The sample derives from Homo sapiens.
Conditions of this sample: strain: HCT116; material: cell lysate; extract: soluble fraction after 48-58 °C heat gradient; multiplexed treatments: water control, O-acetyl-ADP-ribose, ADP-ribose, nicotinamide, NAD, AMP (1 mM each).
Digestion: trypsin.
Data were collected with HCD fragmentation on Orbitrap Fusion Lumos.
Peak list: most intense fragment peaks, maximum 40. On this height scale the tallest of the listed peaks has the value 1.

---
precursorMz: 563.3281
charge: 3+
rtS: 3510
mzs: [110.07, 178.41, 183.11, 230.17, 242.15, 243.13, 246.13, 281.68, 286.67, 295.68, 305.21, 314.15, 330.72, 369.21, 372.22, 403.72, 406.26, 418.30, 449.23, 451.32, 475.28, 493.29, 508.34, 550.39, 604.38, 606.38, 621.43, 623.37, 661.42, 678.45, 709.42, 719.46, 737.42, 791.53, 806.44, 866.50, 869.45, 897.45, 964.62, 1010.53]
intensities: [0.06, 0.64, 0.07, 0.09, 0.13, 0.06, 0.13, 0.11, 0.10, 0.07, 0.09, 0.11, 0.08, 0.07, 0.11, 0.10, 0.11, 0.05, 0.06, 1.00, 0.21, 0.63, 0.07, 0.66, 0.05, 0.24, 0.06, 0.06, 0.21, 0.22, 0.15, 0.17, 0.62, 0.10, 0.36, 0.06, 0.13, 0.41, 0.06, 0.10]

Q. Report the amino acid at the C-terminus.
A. K, that is, lysine.

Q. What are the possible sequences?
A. [TMTpro]-TSPFC[Carbamidomethyl]LQVK[TMTpro]
How sure: 99%
Lower-ranked matches: nothing close

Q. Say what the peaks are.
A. 242.15 is int LQ, 305.21 is whole tag, 406.26 is b1, 451.32 is y1, 475.28 is b2-H2O, 493.29 is b2, 550.39 is y2, 661.42 is y3-NH3, 678.45 is y3, 709.42 is a4, 737.42 is b4, 791.53 is y4, 869.45 is a5, 897.45 is b5, 1010.53 is b6

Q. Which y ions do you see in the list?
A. y1, y2, y3 and y4.

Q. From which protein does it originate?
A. Protein arginine N-methyltransferase 1 (PRMT1, Q99873), residues 268 to 276.

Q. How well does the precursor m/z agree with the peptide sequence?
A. The computed m/z is 563.3281; the error is therefore 0.0 ppm.